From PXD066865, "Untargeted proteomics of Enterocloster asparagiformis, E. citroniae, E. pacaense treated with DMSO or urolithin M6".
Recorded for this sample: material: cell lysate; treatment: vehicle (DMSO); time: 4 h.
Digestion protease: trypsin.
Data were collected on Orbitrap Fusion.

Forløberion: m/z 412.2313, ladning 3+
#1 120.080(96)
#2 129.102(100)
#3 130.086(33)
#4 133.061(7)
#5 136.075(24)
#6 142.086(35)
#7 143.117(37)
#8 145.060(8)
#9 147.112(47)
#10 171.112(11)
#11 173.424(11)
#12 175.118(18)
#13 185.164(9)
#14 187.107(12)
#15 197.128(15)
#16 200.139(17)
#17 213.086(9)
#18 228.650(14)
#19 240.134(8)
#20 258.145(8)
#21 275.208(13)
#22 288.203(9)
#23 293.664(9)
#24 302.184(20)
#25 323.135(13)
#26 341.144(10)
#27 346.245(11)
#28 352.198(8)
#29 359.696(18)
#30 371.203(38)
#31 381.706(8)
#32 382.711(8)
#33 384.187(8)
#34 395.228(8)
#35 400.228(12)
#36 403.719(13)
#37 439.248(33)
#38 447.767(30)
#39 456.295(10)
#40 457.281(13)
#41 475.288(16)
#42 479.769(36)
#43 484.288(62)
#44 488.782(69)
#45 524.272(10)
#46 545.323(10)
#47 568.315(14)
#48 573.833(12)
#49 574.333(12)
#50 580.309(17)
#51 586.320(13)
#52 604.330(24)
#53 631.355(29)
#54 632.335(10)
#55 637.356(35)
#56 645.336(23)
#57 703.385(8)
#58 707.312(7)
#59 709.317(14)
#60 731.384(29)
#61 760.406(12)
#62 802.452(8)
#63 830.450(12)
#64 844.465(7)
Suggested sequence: VRDLFEEAKK (firm)
Modifications: none
Formula: C55H91N15O17
Precursor mass error: +0.3 ppm
Bond coverage: 8 of 9
Residues whose order the peaks leave open: R2-D3
Peak identities: 120.080: b2-NH3^2, 129.102: y1-H2O, 130.086: y1-NH3, 147.112: y1, 275.208: y2, 293.664: y5-H2O^2, 346.245: y3, 371.203: b3, 456.295: a4, 457.281: y4-H2O, 475.288: y4, 484.288: b4, 568.315: y9^2, 586.320: y5-H2O, 604.330: y5, 631.355: b5, 760.406: b6